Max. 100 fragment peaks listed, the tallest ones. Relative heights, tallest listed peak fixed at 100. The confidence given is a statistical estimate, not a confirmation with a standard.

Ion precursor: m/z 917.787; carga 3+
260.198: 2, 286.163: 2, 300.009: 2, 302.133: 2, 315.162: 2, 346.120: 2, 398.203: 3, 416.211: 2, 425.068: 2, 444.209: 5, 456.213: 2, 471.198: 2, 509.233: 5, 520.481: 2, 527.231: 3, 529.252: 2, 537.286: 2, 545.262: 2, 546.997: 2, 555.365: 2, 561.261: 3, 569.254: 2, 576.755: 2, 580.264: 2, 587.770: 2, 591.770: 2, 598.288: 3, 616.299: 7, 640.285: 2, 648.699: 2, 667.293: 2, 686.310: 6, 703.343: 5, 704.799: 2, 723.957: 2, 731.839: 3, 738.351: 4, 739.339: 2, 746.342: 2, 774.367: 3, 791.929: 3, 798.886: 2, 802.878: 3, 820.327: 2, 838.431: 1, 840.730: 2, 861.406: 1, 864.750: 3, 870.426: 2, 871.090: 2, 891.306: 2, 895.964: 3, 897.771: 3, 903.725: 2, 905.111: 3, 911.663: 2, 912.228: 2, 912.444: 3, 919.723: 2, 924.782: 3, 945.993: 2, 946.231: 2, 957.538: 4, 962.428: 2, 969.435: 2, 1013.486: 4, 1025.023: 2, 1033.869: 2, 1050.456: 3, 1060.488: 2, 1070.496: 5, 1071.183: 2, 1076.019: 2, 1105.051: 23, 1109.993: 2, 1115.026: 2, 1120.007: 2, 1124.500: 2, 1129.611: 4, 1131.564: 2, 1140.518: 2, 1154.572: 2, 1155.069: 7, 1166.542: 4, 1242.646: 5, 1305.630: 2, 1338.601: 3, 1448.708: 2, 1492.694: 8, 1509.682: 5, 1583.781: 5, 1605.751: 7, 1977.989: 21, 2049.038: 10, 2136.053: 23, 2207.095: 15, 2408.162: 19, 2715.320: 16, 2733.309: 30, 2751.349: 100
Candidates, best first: none found
Observed mass: 2750.339 Da

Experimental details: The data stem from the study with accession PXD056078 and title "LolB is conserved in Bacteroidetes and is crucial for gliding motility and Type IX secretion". Sample from Flavobacterium johnsoniae. The proteins were cleaved with trypsin. The mass spectrometer used for acquisition was timsTOF Pro.